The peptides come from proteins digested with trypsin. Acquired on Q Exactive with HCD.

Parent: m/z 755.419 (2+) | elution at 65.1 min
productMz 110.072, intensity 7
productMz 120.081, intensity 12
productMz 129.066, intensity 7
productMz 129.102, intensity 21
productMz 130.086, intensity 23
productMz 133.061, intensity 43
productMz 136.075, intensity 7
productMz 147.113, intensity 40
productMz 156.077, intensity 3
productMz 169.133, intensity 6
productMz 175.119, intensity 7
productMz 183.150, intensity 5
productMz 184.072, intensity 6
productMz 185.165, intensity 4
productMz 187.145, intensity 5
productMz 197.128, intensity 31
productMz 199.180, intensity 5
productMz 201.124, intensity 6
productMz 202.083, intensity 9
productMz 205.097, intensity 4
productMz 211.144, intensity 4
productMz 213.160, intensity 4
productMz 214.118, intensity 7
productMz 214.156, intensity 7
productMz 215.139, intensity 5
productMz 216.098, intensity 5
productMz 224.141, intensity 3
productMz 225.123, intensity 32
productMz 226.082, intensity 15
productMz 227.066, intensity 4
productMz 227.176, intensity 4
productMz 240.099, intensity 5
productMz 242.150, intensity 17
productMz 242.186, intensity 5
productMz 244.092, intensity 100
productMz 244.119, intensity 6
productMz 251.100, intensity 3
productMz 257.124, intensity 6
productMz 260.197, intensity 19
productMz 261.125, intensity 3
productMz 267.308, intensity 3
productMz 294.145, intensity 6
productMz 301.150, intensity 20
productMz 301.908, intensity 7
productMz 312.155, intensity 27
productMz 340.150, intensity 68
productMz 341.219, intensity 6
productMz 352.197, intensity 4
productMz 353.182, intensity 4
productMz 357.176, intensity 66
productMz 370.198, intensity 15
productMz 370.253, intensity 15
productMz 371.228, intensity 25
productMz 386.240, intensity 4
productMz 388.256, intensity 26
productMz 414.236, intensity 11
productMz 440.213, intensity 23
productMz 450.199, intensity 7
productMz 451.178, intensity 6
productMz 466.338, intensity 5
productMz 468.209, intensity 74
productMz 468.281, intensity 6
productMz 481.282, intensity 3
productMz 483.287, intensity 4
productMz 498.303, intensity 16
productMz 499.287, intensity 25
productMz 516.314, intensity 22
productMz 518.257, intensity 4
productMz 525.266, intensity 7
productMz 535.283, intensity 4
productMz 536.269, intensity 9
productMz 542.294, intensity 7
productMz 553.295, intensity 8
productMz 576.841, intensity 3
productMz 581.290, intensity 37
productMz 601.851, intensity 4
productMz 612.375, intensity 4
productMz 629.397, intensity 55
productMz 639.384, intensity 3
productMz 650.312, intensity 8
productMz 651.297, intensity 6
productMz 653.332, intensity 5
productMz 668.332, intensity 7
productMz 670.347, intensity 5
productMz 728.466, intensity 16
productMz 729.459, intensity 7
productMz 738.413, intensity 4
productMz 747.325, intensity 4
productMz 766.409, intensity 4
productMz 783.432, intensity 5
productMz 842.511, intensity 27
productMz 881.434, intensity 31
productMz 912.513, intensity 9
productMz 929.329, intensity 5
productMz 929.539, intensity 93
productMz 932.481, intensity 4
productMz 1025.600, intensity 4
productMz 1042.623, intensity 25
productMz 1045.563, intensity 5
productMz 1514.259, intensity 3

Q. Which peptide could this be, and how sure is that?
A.
- [-17.0265]-QIDQLSNVLQQLK (confidence 0.99)

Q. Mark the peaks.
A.
129.102: y1-18
130.086: y1-17
147.113: y1
184.072: internal-SN-18
185.165: internal-VL-28
197.128: a2
201.124: internal-LS
202.083: internal-SN
213.160: internal-VL
214.118: internal-NV
214.156: internal-QL-28
216.098: internal-DQ-28
225.123: b2
242.150: internal-QL
242.186: y2-18
244.092: internal-DQ
257.124: internal-QQ
260.197: y2
301.150: internal-SNV
312.155: a3
340.150: b3
341.219: internal-VLQ
357.176: internal-IDQ
371.228: y3-17
388.256: y3
414.236: internal-LSNV
440.213: a4
450.199: b4-18
451.178: b4-17
468.209: b4
498.303: y4-18
499.287: y4-17
516.314: y4
553.295: a5
576.841: y10-18^2+
581.290: b5
612.375: y5-17
629.397: y5
650.312: b6-18
651.297: b6-17
728.466: y6
842.511: y7
881.434: b8
912.513: y8-17
929.539: y8
1025.600: y9-17
1042.623: y9

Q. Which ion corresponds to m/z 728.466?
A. Identity of m/z 728.466: y6 - the last 6 residues (VLQQLK), charge 1+.

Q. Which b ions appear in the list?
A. b2, b3, b4, b5 and b8.

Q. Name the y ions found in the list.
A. y1, y2, y3, y4, y5, y6, y7, y8 and y9.

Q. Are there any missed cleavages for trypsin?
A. No missed cleavages.